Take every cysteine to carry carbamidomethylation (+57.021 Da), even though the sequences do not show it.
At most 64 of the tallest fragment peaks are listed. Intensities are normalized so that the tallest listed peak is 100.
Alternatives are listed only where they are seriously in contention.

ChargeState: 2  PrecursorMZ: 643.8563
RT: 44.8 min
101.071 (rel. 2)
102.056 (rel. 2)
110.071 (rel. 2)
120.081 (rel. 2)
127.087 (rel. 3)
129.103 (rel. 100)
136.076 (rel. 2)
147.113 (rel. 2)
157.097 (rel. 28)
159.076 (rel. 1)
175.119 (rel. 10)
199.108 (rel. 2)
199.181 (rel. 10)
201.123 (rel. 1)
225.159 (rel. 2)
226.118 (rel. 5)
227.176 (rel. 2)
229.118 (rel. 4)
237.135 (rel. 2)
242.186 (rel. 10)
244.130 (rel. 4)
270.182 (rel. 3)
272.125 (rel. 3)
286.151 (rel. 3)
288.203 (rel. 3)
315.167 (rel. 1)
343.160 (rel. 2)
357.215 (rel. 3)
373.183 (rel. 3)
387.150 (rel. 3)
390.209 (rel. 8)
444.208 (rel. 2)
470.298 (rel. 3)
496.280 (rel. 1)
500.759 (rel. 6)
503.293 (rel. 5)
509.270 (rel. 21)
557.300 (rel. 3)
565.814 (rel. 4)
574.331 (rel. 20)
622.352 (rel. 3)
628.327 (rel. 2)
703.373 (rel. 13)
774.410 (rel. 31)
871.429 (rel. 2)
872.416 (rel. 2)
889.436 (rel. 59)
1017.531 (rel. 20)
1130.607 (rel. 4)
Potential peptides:
  [Carbamyl]-LLKDAEALSQR (99%)
Modifications: carbamylation on the N-terminus; Molecular formula: C54H95N17O19; Calculated monoisotopic mass: 1285.6990 Da; Matched intensity: 88%; Backbone bonds with an ion: 9 of 10; From protein: Myosin-10 (MYH10, P35580); Measured neutral mass: 1285.698 Da; Residues whose order the peaks leave open: S9-Q10
Identified fragments:
  175.119 y1+
  390.209 y3+
  503.293 y4+
  574.331 y5+
  703.373 y6+
  774.410 y7+
  889.436 y8+
  1017.531 y9+
  509.270 y9++
  1130.607 y10+
  565.814 y10++
  157.097 b1+
  270.182 b2+
  286.151 y2-NH3+
  373.183 y3-NH3+
  557.300 y5-NH3+
  871.429 y8-H2O+
  872.416 y8-NH3+
  500.759 y9-NH3++
  496.280 b4-NH3+
  129.103 a1+
  242.186 a2+
  201.123 internal-LS
  244.130 internal-KD
  272.125 internal-AEA
  315.167 internal-KDA
  357.215 internal-LKD
  387.150 internal-DAEA
  444.208 internal-KDAE
  101.071 immonium Q
  102.056 immonium E

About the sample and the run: The sample under study is from Homo sapiens. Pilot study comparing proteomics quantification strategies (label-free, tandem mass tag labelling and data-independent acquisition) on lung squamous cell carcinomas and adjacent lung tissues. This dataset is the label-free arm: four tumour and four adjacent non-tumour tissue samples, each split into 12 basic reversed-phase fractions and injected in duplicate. Conditions of this sample: material: lung tissue; clinical group: lung squamous cell carcinoma tumor; method: label-free LC-MS/MS, Q Exactive, basic reversed-phase fractionation; fraction: bRPLC fraction 03. Enzymatic digestion was performed using trypsin. Fragmentation = HCD.